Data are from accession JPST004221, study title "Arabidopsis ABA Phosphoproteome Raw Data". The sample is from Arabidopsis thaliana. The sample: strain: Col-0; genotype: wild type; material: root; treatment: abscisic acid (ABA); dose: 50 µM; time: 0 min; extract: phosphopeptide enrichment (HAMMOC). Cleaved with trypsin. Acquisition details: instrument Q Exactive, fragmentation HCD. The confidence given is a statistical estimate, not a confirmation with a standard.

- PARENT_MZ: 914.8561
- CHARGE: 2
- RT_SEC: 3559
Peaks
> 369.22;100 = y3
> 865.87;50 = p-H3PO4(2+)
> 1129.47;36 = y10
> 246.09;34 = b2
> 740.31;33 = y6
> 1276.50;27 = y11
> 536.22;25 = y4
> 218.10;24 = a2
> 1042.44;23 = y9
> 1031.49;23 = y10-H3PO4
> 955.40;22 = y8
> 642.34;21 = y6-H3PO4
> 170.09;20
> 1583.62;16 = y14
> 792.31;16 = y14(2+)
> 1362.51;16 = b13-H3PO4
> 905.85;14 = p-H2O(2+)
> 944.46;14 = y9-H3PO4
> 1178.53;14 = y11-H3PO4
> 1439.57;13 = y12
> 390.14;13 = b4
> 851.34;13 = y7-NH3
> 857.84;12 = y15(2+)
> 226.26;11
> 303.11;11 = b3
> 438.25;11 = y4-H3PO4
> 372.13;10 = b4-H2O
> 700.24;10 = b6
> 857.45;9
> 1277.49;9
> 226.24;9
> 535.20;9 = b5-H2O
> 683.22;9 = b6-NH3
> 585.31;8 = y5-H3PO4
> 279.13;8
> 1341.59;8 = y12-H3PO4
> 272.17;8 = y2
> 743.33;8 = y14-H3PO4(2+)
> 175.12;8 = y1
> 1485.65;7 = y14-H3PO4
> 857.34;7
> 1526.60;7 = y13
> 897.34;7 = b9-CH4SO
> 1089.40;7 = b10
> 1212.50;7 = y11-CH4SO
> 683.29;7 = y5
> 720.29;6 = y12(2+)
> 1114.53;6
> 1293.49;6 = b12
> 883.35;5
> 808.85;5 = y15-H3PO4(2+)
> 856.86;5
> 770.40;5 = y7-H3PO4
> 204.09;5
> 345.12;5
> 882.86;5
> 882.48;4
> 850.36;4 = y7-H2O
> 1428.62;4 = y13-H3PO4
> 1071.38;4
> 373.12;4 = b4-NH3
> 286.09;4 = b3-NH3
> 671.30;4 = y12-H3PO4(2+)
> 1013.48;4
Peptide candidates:
1. NMGSYM(ox)SSSQGFS(ph)PPR | near certain
Formula: C72H110N21O29PS2; Calculated mass: 1827.6957 Da; Precursor mass error: +1.0 ppm; Explained intensity: 86%; Residues whose order the peaks leave open: S9-Q10